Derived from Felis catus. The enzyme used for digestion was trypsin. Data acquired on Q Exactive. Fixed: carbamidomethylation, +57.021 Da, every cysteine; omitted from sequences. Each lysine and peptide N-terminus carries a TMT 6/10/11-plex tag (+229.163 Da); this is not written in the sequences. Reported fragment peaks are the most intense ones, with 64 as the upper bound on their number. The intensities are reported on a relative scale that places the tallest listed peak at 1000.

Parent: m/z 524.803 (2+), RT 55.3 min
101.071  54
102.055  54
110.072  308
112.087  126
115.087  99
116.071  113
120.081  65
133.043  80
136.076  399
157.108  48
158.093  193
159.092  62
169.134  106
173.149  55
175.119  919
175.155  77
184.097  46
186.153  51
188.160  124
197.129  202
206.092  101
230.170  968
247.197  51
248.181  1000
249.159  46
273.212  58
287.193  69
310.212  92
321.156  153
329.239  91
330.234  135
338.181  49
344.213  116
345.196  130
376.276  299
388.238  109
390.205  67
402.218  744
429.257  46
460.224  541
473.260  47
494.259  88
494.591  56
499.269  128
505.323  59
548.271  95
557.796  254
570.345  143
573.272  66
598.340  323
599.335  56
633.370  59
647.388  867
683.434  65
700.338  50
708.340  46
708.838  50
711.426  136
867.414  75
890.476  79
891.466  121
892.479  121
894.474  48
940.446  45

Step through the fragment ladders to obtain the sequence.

The 2+ precursor ion, m/z 524.803, has neutral mass 1047.591 Da.

y ladder from the C-terminus, baseline water + proton = 19.018:
y1 175.119: +156.101 = R
y2 338.181: +163.062 = Y
y? 647.388: +309.207 = a gap that this step does not resolve
The last y ion falls 401.21 short of MH+, which corresponds to a mass that would fit D + G, after taking off the terminal +229.16

Series: b; read from: N-terminus; start: a proton (1.007):
b1 287.193: +286.186 = G with the terminal +229.16
b2 402.218: +115.025 = D
b3 499.269: +97.051 = P
b4 598.340: +99.071 = V
b5 711.426: +113.086 = L/I
Taking water and the last b ion from MH+ leaves 319.16 = a mass that would fit R + Y

The peptide that matches is GDPVIYR, with a calculated mass of 1047.592 Da. These steps cannot tell L from I.

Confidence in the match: secure, 98%
Annotated peaks: 175.119 (y1), 338.181 (y2), 647.388 (y5), 287.193 (b1), 402.218 (b2), 499.269 (b3), 598.340 (b4), 711.426 (b5), 157.108 (y1-H2O), 158.093 (y1-NH3), 321.156 (y2-NH3), 570.345 (a4), 683.434 (a5), 310.212 (int. PVI), 112.087 (R-NH3 immonium), 136.076 (Y immonium), 230.170 (intact tag)